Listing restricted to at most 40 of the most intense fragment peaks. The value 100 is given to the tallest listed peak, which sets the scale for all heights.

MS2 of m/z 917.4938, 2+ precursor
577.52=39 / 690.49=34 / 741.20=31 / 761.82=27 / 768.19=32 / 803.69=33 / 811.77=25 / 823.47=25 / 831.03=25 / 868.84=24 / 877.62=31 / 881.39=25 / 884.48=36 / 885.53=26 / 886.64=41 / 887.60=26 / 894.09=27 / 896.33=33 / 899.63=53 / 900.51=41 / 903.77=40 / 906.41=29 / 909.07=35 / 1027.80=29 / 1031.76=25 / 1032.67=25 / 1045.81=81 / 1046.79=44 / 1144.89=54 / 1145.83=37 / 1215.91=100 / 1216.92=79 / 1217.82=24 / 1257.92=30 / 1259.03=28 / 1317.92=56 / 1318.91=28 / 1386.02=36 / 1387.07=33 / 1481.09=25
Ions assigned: y5 (577.52) | y7 (803.69) | y9 (1045.81) | y10 (1144.89) | y11 (1215.91) | y13 (1386.02) | b9 (903.77) | b10 (1031.76) | b12 (1257.92) | y9-H2O (1027.80) | y14-H2O (1481.09) | b9-NH3 (886.64) | b7 or y6 (690.49) | b9-NH3 iso1 (887.60) | y9 iso1 (1046.79) | y10 iso1 (1145.83) | y11 iso1 (1216.92) | b12 iso1 (1259.03) | y13 iso1 (1387.07)
First choice: TSM[Oxidation]IGIAVNQLIDTSVR (confidence 99%)
Modifications: oxidation on M3 | Chemical formula: C77H136N22O27S | Monoisotopic mass: 1832.9666 Da | Bond coverage: 7 of 16 | Order taken from the database: T1-I4, G5-I6, D13-R17

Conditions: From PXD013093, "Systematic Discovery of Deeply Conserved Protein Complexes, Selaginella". The sample was prepared from Selaginella moellendorffii. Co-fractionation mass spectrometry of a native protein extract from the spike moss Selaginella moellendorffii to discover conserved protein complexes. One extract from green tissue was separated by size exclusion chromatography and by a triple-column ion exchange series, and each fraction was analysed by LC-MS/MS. Sample conditions: run type: fraction series; material: green tissue; extract: native protein extract, size exclusion chromatography; fraction: SEC fraction 06. The peptides result from digestion with trypsin. Which instrument? Orbitrap Fusion Lumos. Low-resolution MS/MS; allow 0.5 m/z on fragment masses.